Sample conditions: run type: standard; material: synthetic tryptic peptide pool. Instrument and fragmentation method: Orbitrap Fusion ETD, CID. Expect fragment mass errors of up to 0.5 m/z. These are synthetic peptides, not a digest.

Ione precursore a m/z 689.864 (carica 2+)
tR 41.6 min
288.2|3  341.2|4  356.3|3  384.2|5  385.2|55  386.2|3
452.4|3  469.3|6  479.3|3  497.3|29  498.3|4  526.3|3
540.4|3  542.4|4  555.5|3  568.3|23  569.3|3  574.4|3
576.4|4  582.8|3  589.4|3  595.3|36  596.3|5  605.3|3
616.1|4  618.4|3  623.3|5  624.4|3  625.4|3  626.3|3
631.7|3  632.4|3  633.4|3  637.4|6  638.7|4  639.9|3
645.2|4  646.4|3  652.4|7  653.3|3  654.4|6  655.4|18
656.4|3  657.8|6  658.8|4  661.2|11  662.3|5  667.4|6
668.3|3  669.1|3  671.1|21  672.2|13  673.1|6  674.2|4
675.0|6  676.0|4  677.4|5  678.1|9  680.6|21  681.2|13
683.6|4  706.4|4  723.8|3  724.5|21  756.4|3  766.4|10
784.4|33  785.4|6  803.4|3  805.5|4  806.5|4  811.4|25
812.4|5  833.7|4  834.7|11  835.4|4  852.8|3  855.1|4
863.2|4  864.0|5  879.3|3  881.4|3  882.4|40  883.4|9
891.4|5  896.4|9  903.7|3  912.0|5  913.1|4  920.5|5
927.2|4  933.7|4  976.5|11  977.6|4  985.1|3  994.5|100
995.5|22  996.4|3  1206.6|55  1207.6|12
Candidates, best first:
* ALGAALASEPLPDPG, probability 99%
Modified residues: none; Elemental formula: C61H99N15O21; Theoretical neutral mass: 1377.7140 Da; Explained intensity: 63%; Bond coverage: 9 of 14; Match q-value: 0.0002; Precursor neutral mass: 1377.713 Da; Termini: one end was not made by the enzyme; Stretches of unproven order: A1-A5, P14-G15
Peak assignments: 288.2 = y3, 385.2 = y4, 498.3 = y5, 595.3 = y6, 724.5 = y7, 811.4 = y8, 882.4 = y9, 995.5 = y10, 384.2 = b5, 497.3 = b6, 568.3 = b7, 655.4 = b8, 784.4 = b9, 881.4 = b10, 994.5 = b11, 1206.6 = b13, 706.4 = y7-H2O, 479.3 = b6-H2O, 637.4 = b8-H2O, 766.4 = b9-H2O, 976.5 = b11-H2O, 356.3 = a5, 469.3 = a6, 386.2 = y4 13C, 569.3 = b7 13C, 596.3 = y6 13C, 656.4 = b8 13C, 785.4 = b9 13C, 812.4 = y8 13C, 883.4 = y9 13C, 996.4 = y10 13C, 1207.6 = b13 13C